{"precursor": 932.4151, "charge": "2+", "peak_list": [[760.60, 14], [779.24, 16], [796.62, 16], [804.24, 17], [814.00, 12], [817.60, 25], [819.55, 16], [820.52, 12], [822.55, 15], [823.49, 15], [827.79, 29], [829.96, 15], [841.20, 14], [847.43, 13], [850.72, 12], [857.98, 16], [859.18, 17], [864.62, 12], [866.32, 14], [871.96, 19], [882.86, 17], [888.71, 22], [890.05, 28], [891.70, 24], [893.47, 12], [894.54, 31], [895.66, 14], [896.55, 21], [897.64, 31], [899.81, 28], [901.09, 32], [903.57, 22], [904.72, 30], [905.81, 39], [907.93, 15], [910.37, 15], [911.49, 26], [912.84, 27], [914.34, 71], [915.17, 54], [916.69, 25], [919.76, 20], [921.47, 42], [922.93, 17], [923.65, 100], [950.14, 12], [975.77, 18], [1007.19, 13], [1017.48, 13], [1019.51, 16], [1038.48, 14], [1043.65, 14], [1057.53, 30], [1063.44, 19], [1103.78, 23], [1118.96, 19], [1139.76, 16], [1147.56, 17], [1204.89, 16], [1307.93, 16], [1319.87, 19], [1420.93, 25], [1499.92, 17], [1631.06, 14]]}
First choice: EQSVTDFDDHLDDISK
P(correct): 99%
Calculated mass: 1862.8170 Da
Error: -0.7 ppm
Explained intensity: 20%
Bond coverage: 8 of 15
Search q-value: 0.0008
Precursor neutral mass: 1862.816 Da
Peaks accounted for:
m/z 760.60: y13 2+
m/z 804.24: y14 2+
m/z 827.79: y7
m/z 923.65: parent-H2O 2+
m/z 1057.53: y9
m/z 1204.89: y10
m/z 1319.87: y11
m/z 1420.93: y12
m/z 1499.92: b13-H2O
m/z 1631.06: b14

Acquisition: The sample comes from Selaginella moellendorffii. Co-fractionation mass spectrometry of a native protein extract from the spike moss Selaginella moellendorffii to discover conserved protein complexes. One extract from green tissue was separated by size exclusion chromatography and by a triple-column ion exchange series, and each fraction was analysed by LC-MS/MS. Conditions of this sample: run type: fraction series; material: green tissue; extract: native protein extract, size exclusion chromatography; fraction: SEC fraction 04. The protease here was trypsin. The measurements were made on Orbitrap Fusion Lumos. Expect fragment mass errors of up to 0.5 m/z.